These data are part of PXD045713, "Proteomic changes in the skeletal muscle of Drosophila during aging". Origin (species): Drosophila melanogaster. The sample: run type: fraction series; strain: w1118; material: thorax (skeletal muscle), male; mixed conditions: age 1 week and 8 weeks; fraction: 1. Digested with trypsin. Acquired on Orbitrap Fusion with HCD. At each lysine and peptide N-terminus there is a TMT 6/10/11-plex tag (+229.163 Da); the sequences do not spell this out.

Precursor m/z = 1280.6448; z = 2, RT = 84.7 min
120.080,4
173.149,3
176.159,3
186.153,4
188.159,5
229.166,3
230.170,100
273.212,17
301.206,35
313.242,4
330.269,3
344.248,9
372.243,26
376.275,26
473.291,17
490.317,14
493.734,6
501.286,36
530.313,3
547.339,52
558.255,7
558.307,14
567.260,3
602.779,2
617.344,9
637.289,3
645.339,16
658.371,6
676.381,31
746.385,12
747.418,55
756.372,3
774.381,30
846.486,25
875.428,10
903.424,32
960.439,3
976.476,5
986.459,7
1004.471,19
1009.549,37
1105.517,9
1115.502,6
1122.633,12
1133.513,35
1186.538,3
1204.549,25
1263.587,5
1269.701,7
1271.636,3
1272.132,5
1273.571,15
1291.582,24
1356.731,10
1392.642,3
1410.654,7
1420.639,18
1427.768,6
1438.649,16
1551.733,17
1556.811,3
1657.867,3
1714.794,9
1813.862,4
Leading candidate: AAEGSEETEASFIYVAEGNK
Confidence in the match: very high
Modified residues: only the fixed ones
Calculated monoisotopic mass: 2559.2746 Da
Precursor error: +0.2 ppm
Matched intensity: 94%
Cleavages seen: 19 of 19
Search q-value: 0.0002
Residues the ladder does not order: none
Peak identities: 376.28 (y1) | 490.32 (y2) | 547.34 (y3) | 676.38 (y4) | 747.42 (y5) | 846.49 (y6) | 1009.55 (y7) | 1122.63 (y8) | 1269.70 (y9) | 1356.73 (y10) | 1427.77 (y11) | 1556.81 (y12) | 1657.87 (y13) | 301.21 (b1) | 372.24 (b2) | 501.29 (b3) | 558.31 (b4) | 645.34 (b5) | 774.38 (b6) | 903.42 (b7) | 1004.47 (b8) | 1133.51 (b9) | 1204.55 (b10) | 1291.58 (b11) | 1438.65 (b12) | 1551.73 (b13) | 1714.79 (b14) | 1813.86 (b15) | 530.31 (y3-NH3) | 658.37 (y4-H2O) | 756.37 (b6-H2O) | 986.46 (b8-H2O) | 1115.50 (b9-H2O) | 1186.54 (b10-H2O) | 1273.57 (b11-H2O) | 1420.64 (b12-H2O) | 273.21 (a1) | 344.25 (a2) | 473.29 (a3) | 617.34 (a5) | 746.39 (a6) | 875.43 (a7) | 976.48 (a8) | 1105.52 (a9) | 1263.59 (a11) | 1410.65 (a12) | 1271.64 (p-H2O(2+)) | 1272.13 (p-NH3(2+)) | 120.08 (F immonium) | 230.17 (tag ion)